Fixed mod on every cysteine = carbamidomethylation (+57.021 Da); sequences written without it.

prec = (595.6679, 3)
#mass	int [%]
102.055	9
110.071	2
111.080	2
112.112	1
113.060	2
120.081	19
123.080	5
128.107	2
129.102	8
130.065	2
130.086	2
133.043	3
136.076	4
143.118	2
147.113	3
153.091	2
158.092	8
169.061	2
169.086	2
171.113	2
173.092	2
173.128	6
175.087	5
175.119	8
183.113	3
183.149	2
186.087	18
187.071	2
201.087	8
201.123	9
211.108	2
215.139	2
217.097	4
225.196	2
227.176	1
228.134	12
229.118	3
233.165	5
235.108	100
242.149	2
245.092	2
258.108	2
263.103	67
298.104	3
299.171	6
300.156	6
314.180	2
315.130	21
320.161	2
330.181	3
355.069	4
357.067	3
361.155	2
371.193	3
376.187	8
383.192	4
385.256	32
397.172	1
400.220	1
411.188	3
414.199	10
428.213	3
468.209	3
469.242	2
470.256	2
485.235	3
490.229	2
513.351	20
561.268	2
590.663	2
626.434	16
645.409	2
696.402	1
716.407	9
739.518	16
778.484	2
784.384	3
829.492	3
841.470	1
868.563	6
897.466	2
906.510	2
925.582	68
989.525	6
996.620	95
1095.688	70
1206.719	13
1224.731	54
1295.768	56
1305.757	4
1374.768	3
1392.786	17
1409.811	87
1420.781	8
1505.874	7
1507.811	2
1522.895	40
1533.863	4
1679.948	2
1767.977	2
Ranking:
1. DFINAEVAGELLKPLR (prob. 0.99)
Error: -0.8 ppm; Matched intensity: 85%; From protein: RAN GTPase-activating protein 1 (RanGAP1, A5JGX7); Neutral mass: 1783.982 Da; Order not fixed by the main ion series: D1-F2, P14-L15
Assignments:
imm. E: 102.055
imm. F: 120.081
int. VA-CO: 143.118
y1-NH3: 158.092
int. GE-H2O: 169.061
int. VA: 171.113
int. AE-CO: 173.092
y1: 175.119
int. NA: 186.087
int. GE: 187.071
int. AE: 201.087
int. EV-CO: 201.123
int. EV-H2O: 211.108
int. LL: 227.176
int. IN: 228.134
int. EV: 229.118
a2: 235.108
b2-H2O: 245.092
int. AGE: 258.108
b2: 263.103
int. INA: 299.171
int. AEV: 300.156
int. NAE: 315.130
int. AEVA: 371.193
b3: 376.187
y3: 385.256
int. NAEV: 414.199
int. INAE: 428.213
b4: 490.229
y4: 513.351
b5: 561.268
y5: 626.434
y13-H2O^2: 696.402
y6: 739.518
y7: 868.563
y8: 925.582
y9: 996.620
y10: 1095.688
y11-H2O: 1206.719
y11: 1224.731
y12: 1295.768
y13-NH3: 1392.786
y13: 1409.811
y14-NH3: 1505.874
y14: 1522.895

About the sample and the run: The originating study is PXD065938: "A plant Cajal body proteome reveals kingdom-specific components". Sample organism: Nicotiana benthamiana. Sample details: material: leaf nuclear fractions and isolated Cajal bodies; extract: fluorescence-activated sorted nuclei and particles, crosslink reversed; method: label-free, Orbitrap Exploris 480, top20 HCD; pooled peak list. Digestion enzyme: trypsin. Fragment peaks have been charge-reduced to 1+ wherever their charge could be determined.